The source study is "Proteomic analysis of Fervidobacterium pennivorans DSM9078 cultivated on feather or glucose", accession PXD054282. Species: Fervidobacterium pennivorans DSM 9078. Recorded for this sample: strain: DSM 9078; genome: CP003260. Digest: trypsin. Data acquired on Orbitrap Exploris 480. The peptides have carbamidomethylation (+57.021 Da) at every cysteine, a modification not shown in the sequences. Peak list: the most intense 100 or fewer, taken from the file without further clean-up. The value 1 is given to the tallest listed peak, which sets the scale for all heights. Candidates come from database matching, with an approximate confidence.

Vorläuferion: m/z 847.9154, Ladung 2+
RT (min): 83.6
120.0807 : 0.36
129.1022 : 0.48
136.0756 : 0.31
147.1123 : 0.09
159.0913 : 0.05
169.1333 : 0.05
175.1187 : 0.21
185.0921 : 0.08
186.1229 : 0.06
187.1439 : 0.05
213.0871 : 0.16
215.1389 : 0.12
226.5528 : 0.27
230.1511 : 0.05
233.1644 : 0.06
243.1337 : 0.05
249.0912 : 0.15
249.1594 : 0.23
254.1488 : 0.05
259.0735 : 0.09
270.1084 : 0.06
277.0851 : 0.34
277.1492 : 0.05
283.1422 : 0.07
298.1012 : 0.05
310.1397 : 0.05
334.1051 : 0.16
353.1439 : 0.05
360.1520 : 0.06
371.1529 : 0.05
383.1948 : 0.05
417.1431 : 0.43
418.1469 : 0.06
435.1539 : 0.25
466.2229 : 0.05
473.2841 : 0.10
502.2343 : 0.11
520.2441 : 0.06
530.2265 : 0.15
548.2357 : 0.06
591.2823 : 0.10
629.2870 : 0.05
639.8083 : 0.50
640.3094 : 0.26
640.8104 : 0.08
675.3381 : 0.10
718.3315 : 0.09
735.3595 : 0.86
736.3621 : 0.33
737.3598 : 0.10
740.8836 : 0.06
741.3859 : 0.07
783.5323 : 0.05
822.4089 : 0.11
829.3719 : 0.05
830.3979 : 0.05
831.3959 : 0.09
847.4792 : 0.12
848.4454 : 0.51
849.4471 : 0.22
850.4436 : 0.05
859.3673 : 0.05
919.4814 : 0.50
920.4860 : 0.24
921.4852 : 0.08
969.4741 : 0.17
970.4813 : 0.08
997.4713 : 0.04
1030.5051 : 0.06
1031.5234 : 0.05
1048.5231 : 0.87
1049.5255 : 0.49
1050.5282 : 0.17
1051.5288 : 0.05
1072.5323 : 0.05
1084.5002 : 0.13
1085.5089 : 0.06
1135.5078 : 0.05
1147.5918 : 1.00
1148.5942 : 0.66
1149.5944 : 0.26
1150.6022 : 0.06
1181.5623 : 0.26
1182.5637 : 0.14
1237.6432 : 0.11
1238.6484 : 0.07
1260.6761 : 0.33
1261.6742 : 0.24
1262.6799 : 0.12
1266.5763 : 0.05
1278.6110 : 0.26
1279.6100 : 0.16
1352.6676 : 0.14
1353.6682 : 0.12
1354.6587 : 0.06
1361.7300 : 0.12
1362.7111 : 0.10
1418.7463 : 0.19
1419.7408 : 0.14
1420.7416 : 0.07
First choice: M[Oxidation]EGTIVEALPNAMFR (confident, 99%)
Mods: oxidation on M1
Chemical formula: C73H119N19O23S2
Explained intensity: 59%
Backbone bonds with an ion: 8 of 14
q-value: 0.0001
Species: Fervidobacterium pennivorans
Precursor neutral mass: 1693.816 Da
Stretches of unproven order: M1-E2, A8-L9, P10-F14
Peaks accounted for: 175.1187 [y(1)]; 735.3595 [y(6)]; 919.4814 [y(8)]; 1048.5231 [y(9)]; 1147.5918 [y(10)]; 1260.6761 [y(11)]; 1361.7300 [y(12)]; 1418.7463 [y(13)]; 277.0851 [b(2)]; 334.1051 [b(3)]; 435.1539 [b(4)]; 548.2357 [b(5)]; 718.3315 [y(6)-NH3]; 1030.5051 [y(9)-H2O]; 213.0871 [b(2)-CH4SO]; 259.0735 [b(2)-H2O]; 270.1084 [b(3)-CH4SO]; 371.1529 [b(4)-CH4SO]; 417.1431 [b(4)-H2O]; 530.2265 [b(5)-H2O]; 829.3719 [b(8)-H2O]; 249.0912 [a(2)]; 520.2441 [a(5)]; 187.1439 [internal-TI-CO]; 215.1389 [internal-TI]; 283.1422 [internal-PNA]; 120.0807 [imm. F]; 418.1469 [b(4)-H2O iso1]; 736.3621 [y(6) iso1]; 737.3598 [y(6) iso2]; 920.4860 [y(8) iso1]; 921.4852 [y(8) iso2]; 1049.5255 [y(9) iso1]; 1050.5282 [y(9) iso2]; 1051.5288 [y(9) iso3]; 1148.5942 [y(10) iso1]; 1149.5944 [y(10) iso2]; 1150.6022 [y(10) iso3]; 1261.6742 [y(11) iso1]; 1262.6799 [y(11) iso2]; 1419.7408 [y(13) iso1]; 1420.7416 [y(13) iso2]
Likely interfering peptide: YIGSGKWDGNGMPPDFFSDINAR/3 at m/z 848.73, with 473.2841 [y(4)]; 675.3381 [y(6)]; 822.4089 [y(7)]; 969.4741 [y(8)]; 1084.5002 [y(9)]; 1135.5078 [b(11)]; 1181.5623 [y(10)]; 1278.6110 [y(11)]